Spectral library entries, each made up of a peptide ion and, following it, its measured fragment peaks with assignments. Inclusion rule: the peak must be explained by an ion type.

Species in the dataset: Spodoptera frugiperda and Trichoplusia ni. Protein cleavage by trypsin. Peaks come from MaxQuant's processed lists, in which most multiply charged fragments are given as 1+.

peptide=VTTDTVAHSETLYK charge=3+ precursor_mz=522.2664
129.103;1472 (y1-H2O)
130.087;1628 (y1-NH3)
136.076;2437 (Y immonium)
147.113;2517 (y1)
173.129;5845 (a2)
201.124;3079 (b2)
217.082;1627 (int. TD)
300.119;1804 (int. TTD-H2O)
310.177;3726 (y2)
318.129;2233 (int. TTD)
524.312;1021 (y4)
740.385;4436 (y6)
877.443;5796 (y7)
948.480;9956 (y8)
1047.546;1735 (y9)
1148.592;3867 (y10)
1263.627;4524 (y11)
1346.663;1469 (y12-H2O)
1364.669;10000 (y12)
1447.710;1179 (y13-H2O)
1465.717;8657 (y13)
Estimated confidence: secure

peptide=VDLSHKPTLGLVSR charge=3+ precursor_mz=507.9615
175.119;635 (y1)
187.108;7046 (a2)
201.124;647 (int. LS)
215.103;2717 (b2)
225.099;1351 (int. SH)
262.152;1357 (y2)
266.162;1004 (y5²⁺)
353.193;563 (int. SHK)
361.214;1092 (y3)
531.326;4563 (y5)
644.412;1438 (y6)
745.462;605 (y7)
842.511;10000 (y8)
970.596;1160 (y9)
1107.663;778 (y10)
1194.694;1718 (y11)
1307.776;1371 (y12)
1422.810;5962 (y13)
Estimated confidence: secure

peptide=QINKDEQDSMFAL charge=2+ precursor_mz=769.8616
120.081;8369 (F immonium)
132.102;1331 (y1)
191.118;2148 (int. FA-CO)
203.139;2683 (y2)
214.155;2751 (a2)
219.113;3279 (int. FA)
242.150;1121 (b2)
350.208;730 (y3)
477.222;1060 (b8-H2O²⁺)
477.718;746 (b8-NH3²⁺)
582.290;1752 (b5-NH3)
711.332;1227 (b6-NH3)
728.360;1296 (b6)
839.394;1260 (b7-NH3)
856.415;970 (b7)
953.438;818 (b8-H2O)
954.421;1902 (b8-NH3)
971.446;2202 (b8)
1040.463;10000 (b9-H2O)
1041.453;2903 (b9-NH3)
1058.477;7485 (b9)
1171.501;5801 (b10-H2O)
1189.519;4568 (b10)
1297.568;647 (y11)
Estimated confidence: secure

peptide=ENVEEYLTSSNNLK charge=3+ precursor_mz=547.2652
136.076;3601 (Y immonium)
147.113;765 (y1)
197.129;1042 (int. LT-H2O)
215.139;1593 (int. LT)
226.083;1232 (b2-H2O)
244.094;1245 (b2)
259.093;1775 (int. EE)
325.150;1926 (b3-H2O)
343.161;963 (b3)
358.161;956 (int. VEE)
374.240;801 (y3)
422.157;1095 (int. EEY)
429.738;831 (y8-H2O²⁺)
454.194;1393 (b4-H2O)
472.205;1237 (b4)
488.287;920 (y4)
575.315;4993 (y5)
583.235;1248 (b5-H2O)
601.247;2739 (b5)
662.347;10000 (y6)
745.386;938 (y7-H2O)
763.396;9551 (y7)
858.466;1632 (y8-H2O)
876.473;1443 (y8)
1021.531;1547 (y9-H2O)
Estimated confidence: secure